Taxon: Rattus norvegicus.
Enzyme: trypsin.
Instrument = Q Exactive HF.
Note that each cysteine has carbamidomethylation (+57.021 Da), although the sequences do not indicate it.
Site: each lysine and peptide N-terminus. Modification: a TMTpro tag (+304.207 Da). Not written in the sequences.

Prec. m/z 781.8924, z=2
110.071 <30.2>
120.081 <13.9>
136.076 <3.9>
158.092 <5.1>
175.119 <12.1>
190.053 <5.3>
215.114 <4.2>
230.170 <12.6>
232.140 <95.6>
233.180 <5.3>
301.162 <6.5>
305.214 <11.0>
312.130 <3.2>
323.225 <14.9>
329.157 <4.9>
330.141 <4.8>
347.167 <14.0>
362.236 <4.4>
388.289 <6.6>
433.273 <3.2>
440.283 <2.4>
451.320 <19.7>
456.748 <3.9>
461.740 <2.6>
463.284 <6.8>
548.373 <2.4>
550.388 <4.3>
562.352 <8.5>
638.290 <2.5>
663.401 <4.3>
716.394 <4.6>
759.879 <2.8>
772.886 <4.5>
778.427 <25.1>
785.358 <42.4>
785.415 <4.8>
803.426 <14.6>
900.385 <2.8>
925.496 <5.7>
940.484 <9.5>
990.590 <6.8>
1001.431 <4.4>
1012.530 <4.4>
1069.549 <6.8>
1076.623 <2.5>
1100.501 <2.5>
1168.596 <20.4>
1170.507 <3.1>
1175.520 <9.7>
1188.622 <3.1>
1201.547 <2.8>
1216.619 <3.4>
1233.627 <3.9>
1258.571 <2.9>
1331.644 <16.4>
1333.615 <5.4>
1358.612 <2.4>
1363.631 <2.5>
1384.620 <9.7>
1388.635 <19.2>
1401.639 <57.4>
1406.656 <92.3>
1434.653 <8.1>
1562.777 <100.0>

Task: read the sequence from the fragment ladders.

The precursor has m/z 781.8924 and charge 2+, which gives a neutral mass of 1561.770 Da.

y ladder, read from the C-terminal end, beginning with water plus a proton (19.018):
y1 175.119: +156.101 = R
y2 232.140: +57.021 = G
y3 347.167: +115.027 = D
y? 638.290: +291.123 = a gap that could be Q + Y
y? 785.358: +147.068 = F
y? 900.385: +115.027 = D
y? 1001.431: +101.046 = T
y? 1100.501: +99.070 = V
y? 1201.547: +101.046 = T
Spacing between the final y ion and MH+: 361.23 = G with the terminal +304.21

Start at 1.007 (a proton) and follow the b series from the N-terminus:
b1 362.236: +361.229 = G with the terminal +304.21
b2 463.284: +101.048 = T
b3 562.352: +99.068 = V
b4 663.401: +101.049 = T
b5 778.427: +115.026 = D
b6 925.496: +147.069 = F
b7 1012.530: +87.034 = S
b8 1069.549: +57.019 = G
b9 1216.619: +147.070 = F
b10 1331.644: +115.025 = D
Whole peptide (MH+, less water) minus the last b ion: 213.12 = a gap that could be G + R, or N + V

matched_peptide = GTVTDFSGFDGR; calculated_mass = 1561.770 Da.

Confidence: confident
Peak labels: imm(F) at 120.081; y1-NH3 at 158.092; y1 at 175.119; y2-NH3 at 215.114; y2 at 232.140; intact tag at 305.214; y3-H2O at 329.157; y3-NH3 at 330.141; y3 at 347.167; b1 at 362.236; b2 at 463.284; b3 at 562.352; y6 at 638.290; b4 at 663.401; precursor-H2O²⁺ at 772.886; b5 at 778.427; y7 at 785.358; y8 at 900.385; b6 at 925.496; y9 at 1001.431; b7 at 1012.530; b8 at 1069.549; y10 at 1100.501; a9 at 1188.622; y11 at 1201.547; b9 at 1216.619; b10 at 1331.644; precursor at 1562.777